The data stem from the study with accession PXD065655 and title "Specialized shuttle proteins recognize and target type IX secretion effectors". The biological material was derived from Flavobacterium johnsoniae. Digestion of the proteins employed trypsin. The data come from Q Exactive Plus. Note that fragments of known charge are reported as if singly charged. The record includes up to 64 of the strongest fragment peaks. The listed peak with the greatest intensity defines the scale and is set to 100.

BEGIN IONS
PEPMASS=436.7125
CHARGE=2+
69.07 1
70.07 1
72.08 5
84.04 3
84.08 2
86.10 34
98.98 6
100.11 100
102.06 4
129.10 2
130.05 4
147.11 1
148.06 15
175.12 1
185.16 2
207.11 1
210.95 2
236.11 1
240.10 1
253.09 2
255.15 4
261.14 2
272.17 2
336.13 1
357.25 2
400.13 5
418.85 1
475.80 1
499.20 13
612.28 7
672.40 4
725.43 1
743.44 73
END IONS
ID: DHM(+15.99)VLLE - almost certain, 99%
Formula: C37H61N9O13S | Monoisotopic mass: 871.4110 Da | Error: -0.6 ppm | Explained intensity: 31% | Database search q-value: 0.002 | From protein: Green fluorescent protein (GFP, P42212) | Cleavage: one end was not made by the enzyme
Assignments: y1 at 148.06; y2 at 261.14; b2 at 253.09; b3 at 400.13; b4 at 499.20; b5 at 612.28; y1-H2O at 130.05; b3-CH4SO at 336.13; immonium V at 72.08; immonium E-H2O at 84.04; immonium L/I at 86.10; immonium E at 102.06